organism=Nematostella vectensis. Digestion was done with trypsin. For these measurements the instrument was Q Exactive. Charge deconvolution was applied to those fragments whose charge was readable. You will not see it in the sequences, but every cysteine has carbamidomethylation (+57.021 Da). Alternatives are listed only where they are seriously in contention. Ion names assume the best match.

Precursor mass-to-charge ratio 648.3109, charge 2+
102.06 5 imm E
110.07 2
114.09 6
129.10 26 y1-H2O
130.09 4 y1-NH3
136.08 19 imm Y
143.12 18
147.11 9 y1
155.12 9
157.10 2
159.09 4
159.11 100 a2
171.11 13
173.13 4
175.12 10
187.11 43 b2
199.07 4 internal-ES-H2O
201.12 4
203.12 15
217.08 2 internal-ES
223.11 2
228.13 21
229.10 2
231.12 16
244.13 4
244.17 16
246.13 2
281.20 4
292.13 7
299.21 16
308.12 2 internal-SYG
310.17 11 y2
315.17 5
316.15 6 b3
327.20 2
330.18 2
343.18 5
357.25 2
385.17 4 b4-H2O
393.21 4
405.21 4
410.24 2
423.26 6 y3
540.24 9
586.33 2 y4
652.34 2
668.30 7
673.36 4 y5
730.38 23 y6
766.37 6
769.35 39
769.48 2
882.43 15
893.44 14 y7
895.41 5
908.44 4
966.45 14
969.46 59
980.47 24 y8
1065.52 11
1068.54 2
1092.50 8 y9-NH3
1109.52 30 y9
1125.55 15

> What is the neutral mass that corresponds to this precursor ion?
The expression (m/z − 1.00728) × 2 evaluates to 1294.607 Da.

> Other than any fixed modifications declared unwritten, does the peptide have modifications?
No, none.

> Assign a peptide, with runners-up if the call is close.
SVESYGSYLYK
Confidence in the match: 99%
Close rivals: none

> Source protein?
Histone H2B (NEMVEDRAFT_v1g204099, A7RYP9), residues 65 to 75.